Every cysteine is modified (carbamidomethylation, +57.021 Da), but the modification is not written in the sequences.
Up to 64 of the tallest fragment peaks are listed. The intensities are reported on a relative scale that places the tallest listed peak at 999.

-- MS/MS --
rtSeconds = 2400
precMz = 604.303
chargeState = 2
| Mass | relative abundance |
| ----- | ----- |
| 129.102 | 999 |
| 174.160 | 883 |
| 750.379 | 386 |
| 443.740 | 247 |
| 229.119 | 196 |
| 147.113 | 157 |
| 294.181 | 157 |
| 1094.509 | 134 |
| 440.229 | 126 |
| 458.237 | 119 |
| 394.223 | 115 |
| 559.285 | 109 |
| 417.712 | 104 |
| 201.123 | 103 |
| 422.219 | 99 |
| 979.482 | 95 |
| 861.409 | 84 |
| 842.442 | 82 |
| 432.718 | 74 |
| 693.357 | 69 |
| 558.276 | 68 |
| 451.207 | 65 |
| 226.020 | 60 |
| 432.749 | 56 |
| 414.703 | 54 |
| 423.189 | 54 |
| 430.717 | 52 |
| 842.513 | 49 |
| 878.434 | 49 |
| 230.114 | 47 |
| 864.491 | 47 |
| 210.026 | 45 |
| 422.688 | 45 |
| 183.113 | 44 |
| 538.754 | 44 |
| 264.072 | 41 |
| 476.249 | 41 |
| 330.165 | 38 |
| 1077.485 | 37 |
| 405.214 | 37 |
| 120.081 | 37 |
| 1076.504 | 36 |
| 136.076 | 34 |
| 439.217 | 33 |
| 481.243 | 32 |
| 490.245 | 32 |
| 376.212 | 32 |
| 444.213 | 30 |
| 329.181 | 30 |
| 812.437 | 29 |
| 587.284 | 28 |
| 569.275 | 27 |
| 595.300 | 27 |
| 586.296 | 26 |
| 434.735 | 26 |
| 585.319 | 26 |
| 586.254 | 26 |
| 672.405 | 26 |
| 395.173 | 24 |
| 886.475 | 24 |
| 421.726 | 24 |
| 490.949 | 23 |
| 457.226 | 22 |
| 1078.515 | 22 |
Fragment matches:
147.113,y1 +K
294.181,y2 +F
693.357,y6
750.379,y7 +G
878.434,y8 +Q
979.482,y9 +T
490.245,y9++
1094.509,y10 +D
229.119,b2 +ID
330.165,b3 +T
129.102,y1-H2O
405.214,y3-H2O
861.409,y8-NH3
430.717,y8-H2O++
481.243,y9-H2O++
1076.504,y10-H2O
1077.485,y10-NH3
538.754,y10-H2O++
201.123,a2
595.300,parent-H2O++
120.081,imm. F
Match: IDTQGGNVEFK (99%)
Molecular formula: C52H82N14O19
Explained intensity: 47%
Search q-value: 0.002
Specificity: one end was not made by the enzyme
Order not shown by the fragments: G6-E9

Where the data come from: The proteins were cleaved with trypsin. Mass spectrometer: Q Exactive HF.